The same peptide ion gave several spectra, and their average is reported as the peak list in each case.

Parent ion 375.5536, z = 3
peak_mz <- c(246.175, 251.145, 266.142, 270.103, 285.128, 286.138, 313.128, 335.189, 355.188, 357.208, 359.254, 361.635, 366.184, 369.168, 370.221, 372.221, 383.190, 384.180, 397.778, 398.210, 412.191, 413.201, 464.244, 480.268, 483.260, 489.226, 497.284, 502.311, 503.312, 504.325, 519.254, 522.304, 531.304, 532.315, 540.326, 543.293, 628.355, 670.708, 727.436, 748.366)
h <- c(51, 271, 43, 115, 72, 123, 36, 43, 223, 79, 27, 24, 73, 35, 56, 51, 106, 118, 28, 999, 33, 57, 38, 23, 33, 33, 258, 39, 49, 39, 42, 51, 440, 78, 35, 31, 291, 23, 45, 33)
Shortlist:
1) IHFVPGDIVK, high, 99%
PTMs: none; Elemental formula: C54H85N13O13; Calculated monoisotopic mass: 1123.6390 Da; Share of listed intensity explained: 70%; Bonds covered: 6 of 9
Fragment annotation:
246.18,y2+
251.15,b2+
270.10,int. PGD
285.13,int. HF
286.14,int. GDI
359.25,y3+
369.17,int. VPGD
370.22,a3+
383.19,int. PGDI
398.21,b3+
497.28,b4+
531.30,y5+
532.32,y5+ isotope
628.36,y6+
748.37,b7-H2O+

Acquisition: This one is from Zea mays. For these spectra the fragmentation method was CID.